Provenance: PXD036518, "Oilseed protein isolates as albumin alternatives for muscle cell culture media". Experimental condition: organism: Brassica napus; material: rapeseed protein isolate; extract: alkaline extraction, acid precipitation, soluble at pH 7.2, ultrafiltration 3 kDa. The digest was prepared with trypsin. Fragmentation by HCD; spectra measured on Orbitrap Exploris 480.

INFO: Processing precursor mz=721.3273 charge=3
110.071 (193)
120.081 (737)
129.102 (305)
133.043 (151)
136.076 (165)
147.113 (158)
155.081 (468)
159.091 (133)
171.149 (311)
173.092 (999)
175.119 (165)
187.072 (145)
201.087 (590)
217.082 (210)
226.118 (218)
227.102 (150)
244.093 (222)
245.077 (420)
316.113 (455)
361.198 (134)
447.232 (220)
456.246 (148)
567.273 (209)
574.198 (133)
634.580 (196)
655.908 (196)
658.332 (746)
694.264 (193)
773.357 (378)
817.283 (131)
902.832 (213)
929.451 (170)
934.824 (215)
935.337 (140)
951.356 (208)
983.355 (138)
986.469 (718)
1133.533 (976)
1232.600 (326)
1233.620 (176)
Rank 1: AEDEEGGELVFGGVDPNHYK (confidence 99%)
Mods: none
Formula: C94H136N24O35
Share of listed intensity explained: 71%
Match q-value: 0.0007
Protein match: (rape) hypothetical protein (BnaA09g47450D, A0A078HBF3)
Location: 337-356
Fragment annotation:
- a2, 173.092
- y10, 1133.533
- y5, 658.332
- imm(F), 120.081
- y9, 986.469
- b2, 201.087
- b3, 316.113
- int(ED), 245.077
- y6, 773.357
- y11, 1232.600
- y1-H2O, 129.102
- int(EGG), 244.093
- y3, 447.232
- int(ED-CO), 217.082
- y10^2, 567.273
- imm(H), 110.071
- y8, 929.451
- imm(Y), 136.076
- y1, 147.113
- int(EG), 187.072
- b5, 574.198
- b8, 817.283